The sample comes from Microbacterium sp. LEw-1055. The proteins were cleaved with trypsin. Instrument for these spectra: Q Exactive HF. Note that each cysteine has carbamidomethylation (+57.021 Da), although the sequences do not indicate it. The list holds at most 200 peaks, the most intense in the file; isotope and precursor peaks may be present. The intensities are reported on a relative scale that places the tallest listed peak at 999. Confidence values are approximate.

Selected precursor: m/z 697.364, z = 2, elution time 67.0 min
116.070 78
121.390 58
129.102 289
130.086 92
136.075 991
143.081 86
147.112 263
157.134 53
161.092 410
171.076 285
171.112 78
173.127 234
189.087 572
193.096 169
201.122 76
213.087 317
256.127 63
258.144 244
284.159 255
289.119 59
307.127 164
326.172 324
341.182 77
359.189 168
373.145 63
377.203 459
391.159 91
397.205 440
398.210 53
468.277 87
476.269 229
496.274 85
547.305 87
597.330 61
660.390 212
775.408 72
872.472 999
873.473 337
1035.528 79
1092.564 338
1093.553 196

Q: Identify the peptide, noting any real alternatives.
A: TSIGYPDLAVTEK
Confidence: near certain, 99%

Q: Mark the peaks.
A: 129.102 = y1-H2O; 130.086 = y1-NH3; 136.075 = immonium Y; 147.112 = y1; 161.092 = a2; 171.076 = b2-H2O; 171.112 = int IG; 173.127 = int SI-CO; 189.087 = b2; 201.122 = int SI; 213.087 = int PD; 258.144 = y2-H2O; 284.159 = b3-H2O; 326.172 = int PDL; 341.182 = b4-H2O; 359.189 = b4; 377.203 = y3; 397.205 = int PDLA; 398.210 = int PDLA+i; 476.269 = y4; 496.274 = int PDLAV; 547.305 = y5; 660.390 = y6; 775.408 = y7; 872.472 = y8; 873.473 = y8+i; 1035.528 = y9; 1092.564 = y10